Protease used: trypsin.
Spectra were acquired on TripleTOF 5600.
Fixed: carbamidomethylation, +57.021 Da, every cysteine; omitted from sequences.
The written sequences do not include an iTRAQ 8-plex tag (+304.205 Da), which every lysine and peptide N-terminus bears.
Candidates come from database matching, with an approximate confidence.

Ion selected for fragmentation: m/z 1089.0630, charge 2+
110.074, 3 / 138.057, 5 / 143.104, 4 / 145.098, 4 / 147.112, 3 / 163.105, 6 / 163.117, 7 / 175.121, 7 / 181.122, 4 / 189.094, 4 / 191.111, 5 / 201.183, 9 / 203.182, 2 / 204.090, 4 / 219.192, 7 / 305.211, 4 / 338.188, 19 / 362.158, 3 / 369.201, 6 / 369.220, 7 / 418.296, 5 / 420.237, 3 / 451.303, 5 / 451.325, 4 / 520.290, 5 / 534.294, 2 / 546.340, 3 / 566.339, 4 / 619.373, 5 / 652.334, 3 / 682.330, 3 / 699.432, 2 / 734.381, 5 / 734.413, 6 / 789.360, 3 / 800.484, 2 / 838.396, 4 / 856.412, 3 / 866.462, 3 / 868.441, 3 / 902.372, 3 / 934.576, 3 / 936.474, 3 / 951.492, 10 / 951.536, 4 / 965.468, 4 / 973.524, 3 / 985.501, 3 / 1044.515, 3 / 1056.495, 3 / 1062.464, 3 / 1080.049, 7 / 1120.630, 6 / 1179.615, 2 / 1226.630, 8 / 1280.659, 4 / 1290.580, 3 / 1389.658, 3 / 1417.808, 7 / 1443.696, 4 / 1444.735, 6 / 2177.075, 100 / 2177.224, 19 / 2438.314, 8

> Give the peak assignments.
175.12,y_1 +R
338.19,y_2 +Y
838.40,y_7
951.49,y_8 +L
1179.62,y_10 +ID
1280.66,y_11 +T
1443.70,y_12 +Y
619.37,b_3 +TNV
734.41,b_4 +D
1226.63,b_8
1080.05,precursor-H2O++

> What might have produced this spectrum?
TNVDYTIDLLNASDYR, probability 0.99

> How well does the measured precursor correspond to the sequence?
We calculate m/z 1089.0550, so the error is +7.3 ppm.